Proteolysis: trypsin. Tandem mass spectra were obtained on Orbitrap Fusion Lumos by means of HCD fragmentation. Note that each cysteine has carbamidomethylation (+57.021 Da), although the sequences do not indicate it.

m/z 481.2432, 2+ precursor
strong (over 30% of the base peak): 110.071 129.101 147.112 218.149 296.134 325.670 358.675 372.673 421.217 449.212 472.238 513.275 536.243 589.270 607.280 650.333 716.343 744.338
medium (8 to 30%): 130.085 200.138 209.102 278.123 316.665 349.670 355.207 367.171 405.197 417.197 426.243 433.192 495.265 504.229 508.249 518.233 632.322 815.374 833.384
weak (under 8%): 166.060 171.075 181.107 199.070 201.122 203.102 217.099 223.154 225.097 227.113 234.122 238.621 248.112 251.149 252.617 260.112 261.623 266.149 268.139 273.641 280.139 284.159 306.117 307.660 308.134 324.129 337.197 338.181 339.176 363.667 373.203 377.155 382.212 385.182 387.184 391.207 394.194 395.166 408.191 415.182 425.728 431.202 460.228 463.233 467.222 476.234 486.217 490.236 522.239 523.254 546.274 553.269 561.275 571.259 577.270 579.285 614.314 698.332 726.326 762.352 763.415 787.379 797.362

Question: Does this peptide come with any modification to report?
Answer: Yes. To be listed: cyclisation to pyroglutamate on the N-terminus.

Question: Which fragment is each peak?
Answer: 513.28 y5, 325.67 y6^2, 110.07 imm(H), 372.67 b7^2, 607.28 b6, 218.15 y2, 421.22 a4, 744.34 b7, 589.27 b6-18, 449.21 b4, 536.24 b5, 716.34 a7, 650.33 y6, 129.10 y1-18, 147.11 y1, 296.13 HSA internal, 472.24 precursor-18^2, 355.21 y3, 130.09 y1-17, 316.67 y6-18^2, 367.17 SAHA internal, 426.24 y4, 815.37 b8, 209.10 AH internal, 518.23 b5-18, 508.25 a5, 200.14 y2-18, 433.19 HSAH internal, 278.12 HSA-18 internal, 632.32 y6-18, 495.27 y5-18, 408.19 b8^2, 579.29 a6, 726.33 b7-18, 382.21 y7^2, 280.14 AHA internal, 787.38 a8, 225.10 HS internal, 201.12 y2-17, 284.16 a3, 797.36 b8-18, 337.20 y3-18, 363.67 b7-18^2, 181.11 AH-28 internal, 223.15 IH-28 internal, 431.20 b4-18, 251.15 IH internal, 425.73 y8^2, 199.07 b2, 260.11 b5-17^2, 763.42 y7, 373.20 y7-18^2, 171.08 a2, 338.18 y3-17

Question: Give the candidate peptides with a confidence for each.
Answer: [Gln->pyro-Glu]-QSIHSAHAK
Certainty: 0.99